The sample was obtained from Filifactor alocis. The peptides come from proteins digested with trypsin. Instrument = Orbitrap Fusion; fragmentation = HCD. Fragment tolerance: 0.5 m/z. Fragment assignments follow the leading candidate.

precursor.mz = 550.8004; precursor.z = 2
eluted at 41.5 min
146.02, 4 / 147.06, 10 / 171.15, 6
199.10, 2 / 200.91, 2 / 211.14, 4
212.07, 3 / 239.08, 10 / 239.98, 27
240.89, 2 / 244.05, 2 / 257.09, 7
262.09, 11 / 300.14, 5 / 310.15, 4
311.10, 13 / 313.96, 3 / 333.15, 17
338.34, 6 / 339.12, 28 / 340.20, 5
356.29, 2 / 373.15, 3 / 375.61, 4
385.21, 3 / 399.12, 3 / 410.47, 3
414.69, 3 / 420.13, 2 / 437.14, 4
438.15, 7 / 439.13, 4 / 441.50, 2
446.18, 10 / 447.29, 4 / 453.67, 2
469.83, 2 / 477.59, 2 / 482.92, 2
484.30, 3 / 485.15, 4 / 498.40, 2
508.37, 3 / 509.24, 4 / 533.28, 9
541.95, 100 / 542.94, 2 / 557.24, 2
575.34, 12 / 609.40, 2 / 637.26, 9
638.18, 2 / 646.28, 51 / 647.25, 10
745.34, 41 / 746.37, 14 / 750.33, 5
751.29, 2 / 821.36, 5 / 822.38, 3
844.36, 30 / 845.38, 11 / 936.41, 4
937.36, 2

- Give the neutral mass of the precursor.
  Taking the proton mass 1.00728 off the m/z and then multiplying by 2 gives 1099.586 Da.

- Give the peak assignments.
  y1 +K 147.06; y2 +D 262.09; y3 +A 333.15; y4 +I 446.18; y5 +E 575.34; y6 +A 646.28; y7 +V 745.34; y7++ 373.15; y8 +V 844.36; b2 +QQ 257.09; b3 +V 356.29; y2-H2O 244.05; y5-H2O 557.24; b2-H2O 239.08; b2-NH3 239.98; b3-NH3 339.12; b4-H2O 437.14; b4-NH3 438.15; b5-NH3 509.24; b6-H2O 637.26; b7-H2O 750.33; b8-H2O 821.36; b9-H2O 936.41; parent-H2O++ 541.95; y4 isotope 447.29; y6 isotope 647.25; y7 isotope 746.37; y8 isotope 845.38

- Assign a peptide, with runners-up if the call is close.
  QQVVAEIADK
Confidence in the match: 99%

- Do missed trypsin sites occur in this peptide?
  Zero.

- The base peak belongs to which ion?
  That's parent-H2O++ at m/z 541.95, in other words the whole peptide after loss of water.

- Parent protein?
  Large ribosomal subunit protein uL10 (rplJ, D6GQ78), residues 9 to 18.

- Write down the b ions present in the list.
  b2 and b3.